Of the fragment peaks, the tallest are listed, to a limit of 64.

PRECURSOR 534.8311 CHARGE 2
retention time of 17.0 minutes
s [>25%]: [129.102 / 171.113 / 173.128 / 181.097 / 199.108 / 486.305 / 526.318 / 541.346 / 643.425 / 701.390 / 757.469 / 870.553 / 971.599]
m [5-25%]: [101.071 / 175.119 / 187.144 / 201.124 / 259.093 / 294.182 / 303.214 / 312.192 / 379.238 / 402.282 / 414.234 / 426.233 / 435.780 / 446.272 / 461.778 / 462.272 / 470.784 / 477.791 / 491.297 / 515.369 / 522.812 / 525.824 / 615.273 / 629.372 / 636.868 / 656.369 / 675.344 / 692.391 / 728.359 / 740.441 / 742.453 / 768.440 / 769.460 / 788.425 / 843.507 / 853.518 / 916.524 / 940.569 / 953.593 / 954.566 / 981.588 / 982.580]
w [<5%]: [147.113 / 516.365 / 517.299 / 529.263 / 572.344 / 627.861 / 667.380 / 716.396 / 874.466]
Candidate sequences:
* PTINQLVRK 0.99
Modifications: none | Molecular formula: C47H85N15O13 | Explained intensity: 63% | Cleavages seen: 8 of 8 | Protein: Small ribosomal subunit protein uS12 (rpsL, B2UMU4) | Residues the ladder does not order: none
Annotation:
ion	m/z
y6	757.469
y7	870.553
y8	971.599
b2	199.108
a2	171.113
y1-18	129.102
b2-18	181.097
precursor-17^2	526.318
y8^2	486.305
y5	643.425
y4	515.369
y7^2	435.780
y2	303.214
b3-18	294.182
y3	402.282
b8^2	461.778
precursor-18^2	525.824
y6-17	740.441
y8-17	954.566
y7-17	853.518
b4	426.233
y8-18	953.593
y8-17^2	477.791
b3	312.192
y6^2	379.238
imm. Q	101.071
y1	147.113
b6	667.380
Probably co-isolated: TVEEVKKLNDSLAR [z=3] - y1 175.119, b2 201.124, y4 446.272, y6 675.344, y7 788.425, y8 916.524

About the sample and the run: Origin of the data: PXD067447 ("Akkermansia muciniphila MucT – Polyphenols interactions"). Organism of origin: Akkermansia muciniphila ATCC BAA-835. Experimental condition: strain: MucT (ATCC BAA-835); material: cells; medium: basal medium; treatment: vehicle control; time: 21 h. Proteolytic enzyme: trypsin. Instrument: Orbitrap Exploris 480 (fragmentation by HCD).